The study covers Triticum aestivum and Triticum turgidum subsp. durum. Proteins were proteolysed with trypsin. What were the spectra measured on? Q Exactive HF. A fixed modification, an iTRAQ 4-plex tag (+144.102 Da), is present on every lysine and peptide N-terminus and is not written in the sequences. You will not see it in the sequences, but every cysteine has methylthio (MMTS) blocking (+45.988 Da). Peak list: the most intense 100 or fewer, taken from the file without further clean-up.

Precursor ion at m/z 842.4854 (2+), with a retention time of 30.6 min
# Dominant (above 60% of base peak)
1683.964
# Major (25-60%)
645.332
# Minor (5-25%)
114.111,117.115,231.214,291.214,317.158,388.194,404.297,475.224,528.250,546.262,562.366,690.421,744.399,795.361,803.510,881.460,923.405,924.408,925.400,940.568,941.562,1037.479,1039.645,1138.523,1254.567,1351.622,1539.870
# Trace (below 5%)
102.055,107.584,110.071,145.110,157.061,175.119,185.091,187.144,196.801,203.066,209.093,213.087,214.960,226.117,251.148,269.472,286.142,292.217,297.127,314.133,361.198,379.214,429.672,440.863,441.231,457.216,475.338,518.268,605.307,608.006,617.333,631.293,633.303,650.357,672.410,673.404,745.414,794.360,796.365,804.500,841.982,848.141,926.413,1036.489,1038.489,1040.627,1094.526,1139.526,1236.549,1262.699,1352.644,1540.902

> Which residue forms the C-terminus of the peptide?
Lysine, written K.

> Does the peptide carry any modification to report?
No.

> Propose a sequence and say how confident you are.
1. GDASAVVHLQSAIK (confident)

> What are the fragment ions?
1683.964 parent, 645.332 b6, 546.262 b5, 940.568 y7, 291.214 y1, 744.399 b7, 1039.645 y8, 117.115 tag reporter, 528.250 b5-H2O, 317.158 b2, 690.421 y5, 475.224 b4, 388.194 b3, 803.510 y6, 114.111 tag reporter, 562.366 y4, 881.460 b8, 404.297 y2, 457.216 b4-H2O, 673.404 y5-NH3, 110.071 H immonium, 475.338 y3, 672.410 y5-H2O, 617.333 a6, 441.231 b8++, 145.110 intact tag, 518.268 a5, 251.148 int(HL), 292.217 y1 iso1

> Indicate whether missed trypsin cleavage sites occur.
There are none.

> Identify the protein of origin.
superoxide dismutase (TRITD_2Av1G281680, A0A9R1P7Z0, Triticum turgidum), residues 81 to 94; it is shared, with other genes numbering 7.